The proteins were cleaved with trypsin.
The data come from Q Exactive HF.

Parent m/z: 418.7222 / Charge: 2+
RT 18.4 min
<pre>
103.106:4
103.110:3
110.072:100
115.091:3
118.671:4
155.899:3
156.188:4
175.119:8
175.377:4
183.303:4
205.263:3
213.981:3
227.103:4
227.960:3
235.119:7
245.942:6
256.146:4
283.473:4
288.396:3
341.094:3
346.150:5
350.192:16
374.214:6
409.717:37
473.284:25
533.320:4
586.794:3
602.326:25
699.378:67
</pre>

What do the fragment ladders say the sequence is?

The precursor, m/z 418.7222 with charge state 2+, has neutral mass 835.430 Da.

With water plus a proton (19.018) as the starting point, the y ladder from the C-terminus reads:
y1 175.119: +156.101 = R
y3 374.214: +199.095 = maybe A + Q; order not shown
y4 473.284: +99.070 = V
y5 602.326: +129.042 = E
y6 699.378: +97.052 = P
What remains between the final y ion and the whole peptide (MH+)? 137.06 = H

So far the sequence reads HPEV(199.095 Da)R, with masses in place of the unread parts.

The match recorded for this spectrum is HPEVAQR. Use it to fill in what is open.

199.095 = AQ (calculated 199.096)
Whole peptide: calculated 835.430 Da, measured 835.430.

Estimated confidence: confident
Peak assignments:
- 110.072: immonium H
- 699.378: y6
- 409.717: prec-H2O 2+
- 602.326: y5
- 473.284: y4
- 350.192: y6 2+
- 175.119: y1
- 235.119: b2
- 374.214: y3
- 346.150: b3-H2O
- 227.103: int(PE)